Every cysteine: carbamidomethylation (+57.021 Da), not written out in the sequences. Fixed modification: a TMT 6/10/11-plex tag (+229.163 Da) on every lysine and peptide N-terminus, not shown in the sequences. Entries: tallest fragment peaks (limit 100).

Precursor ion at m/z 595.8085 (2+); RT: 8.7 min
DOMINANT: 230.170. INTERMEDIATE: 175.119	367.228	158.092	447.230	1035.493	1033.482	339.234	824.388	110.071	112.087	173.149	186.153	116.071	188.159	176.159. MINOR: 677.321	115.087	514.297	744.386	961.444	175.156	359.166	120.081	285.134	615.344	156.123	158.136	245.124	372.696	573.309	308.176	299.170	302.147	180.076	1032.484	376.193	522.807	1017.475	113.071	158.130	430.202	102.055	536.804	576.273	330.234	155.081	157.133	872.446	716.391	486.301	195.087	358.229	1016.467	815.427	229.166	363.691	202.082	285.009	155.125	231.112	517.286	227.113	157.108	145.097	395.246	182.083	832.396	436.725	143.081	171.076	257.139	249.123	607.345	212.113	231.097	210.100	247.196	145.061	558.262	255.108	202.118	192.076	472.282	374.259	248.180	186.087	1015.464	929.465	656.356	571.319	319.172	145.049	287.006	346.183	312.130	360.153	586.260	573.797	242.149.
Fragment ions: y1 (175.119) | y3 (319.172) | y4 (376.193) | y5 (447.230) | y6 (576.273) | y7 (677.321) | y8 (824.388) | b1 (367.228) | b2 (514.297) | b3 (615.344) | b4 (744.386) | b4(2+) (372.696) | b5 (815.427) | b6 (872.446) | b6(2+) (436.725) | b7 (929.465) | y1-H2O (157.108) | y1-NH3 (158.092) | y2-NH3 (245.124) | y3-NH3 (302.147) | y4-NH3 (359.166) | y5-NH3 (430.202) | y6-H2O (558.262) | b4-H2O(2+) (363.691) | a1 (339.234) | a2 (486.301) | a4 (716.391) | internal AGG (186.087) | internal GGS (202.082) | imm E (102.055) | imm H (110.071) | imm R-NH3 (112.087) | imm F (120.081) | intact tag (230.170)
Proposed peptide: HFTEAGGSR
Estimated probability: 99%
PTMs: only the fixed ones | Formula: C48[13C]4H80N15[15N]O16 | Monoisotopic mass: 1189.6043 Da | Cleavages seen: 8 of 8 | Protein match: Collagen alpha-3(VI) chain (COL6A3, P12111) | Location: 730-738 | Order not fixed by the main ion series: none

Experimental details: Material from Homo sapiens was analysed. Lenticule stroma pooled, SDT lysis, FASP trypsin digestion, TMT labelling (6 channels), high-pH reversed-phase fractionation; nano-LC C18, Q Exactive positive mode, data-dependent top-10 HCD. Recorded for this sample: run type: fraction series; material: corneal stroma tissue (surgical lenticule); clinical group: myopia; tmt channels: low myopia (3 pools) and high myopia (3 pools); fraction: fraction 5. The digestion used trypsin. Instrument: Q Exactive (fragmentation by HCD).